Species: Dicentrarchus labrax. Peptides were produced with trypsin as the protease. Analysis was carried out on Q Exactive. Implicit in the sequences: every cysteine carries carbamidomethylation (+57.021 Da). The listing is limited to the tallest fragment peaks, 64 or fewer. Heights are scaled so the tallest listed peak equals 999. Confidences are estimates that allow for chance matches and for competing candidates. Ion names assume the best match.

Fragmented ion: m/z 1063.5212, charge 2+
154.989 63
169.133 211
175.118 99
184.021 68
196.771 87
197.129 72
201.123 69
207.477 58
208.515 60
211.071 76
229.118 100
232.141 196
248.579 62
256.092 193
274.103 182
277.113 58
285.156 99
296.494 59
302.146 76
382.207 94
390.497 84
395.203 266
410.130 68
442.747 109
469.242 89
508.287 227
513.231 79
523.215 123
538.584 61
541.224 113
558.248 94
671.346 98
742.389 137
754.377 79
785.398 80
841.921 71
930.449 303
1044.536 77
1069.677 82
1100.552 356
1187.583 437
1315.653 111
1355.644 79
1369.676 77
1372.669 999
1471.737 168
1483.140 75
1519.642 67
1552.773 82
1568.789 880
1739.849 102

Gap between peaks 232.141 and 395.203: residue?
With a residue mass of 163.063, tyrosine (Y) matches the gap of 163.062.

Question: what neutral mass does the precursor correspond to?
From (m/z − 1.00728) × 2 we get 2125.028 Da.

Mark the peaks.
y1+ +R: 175.118
y2+ +G: 232.141
y3+ +Y: 395.203
y4+ +L: 508.287
y5+ +Y: 671.346
y6+ +A: 742.389
y8+ +GM: 930.449
y10+ +GL: 1100.552
y11+ +S: 1187.583
y12+ +Q: 1315.653
y13+ +G: 1372.669
y14+ +V: 1471.737
y15+ +P: 1568.789
y16++ +N: 841.921
y17+ +G: 1739.849
b3+ +ASD: 274.103
b6+ +LGN: 558.248
b8+ +PV: 754.377
y13-NH3+: 1355.644
b3-H2O+: 256.092
b6-NH3+: 541.224
internal PV-CO: 169.133
internal PV: 197.129
internal DL-CO: 201.123
internal DL: 229.118
internal LGN: 285.156
internal LGNP: 382.207
internal PVGQS: 469.242

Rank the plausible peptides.
ASDLGNPVGQSGLGMAYLYGR (confidence 99%)

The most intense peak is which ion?
The ion y13+ accounts for m/z 1372.669: the last 13 residues (GQSGLGMAYLYGR), charge 1+.

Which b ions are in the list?
b3, b6 and b8.

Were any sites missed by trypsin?
No site was missed.

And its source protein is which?
Protein sel-1 homolog 1 (sel1l, A0A8P4G4M3), residues 435 to 455.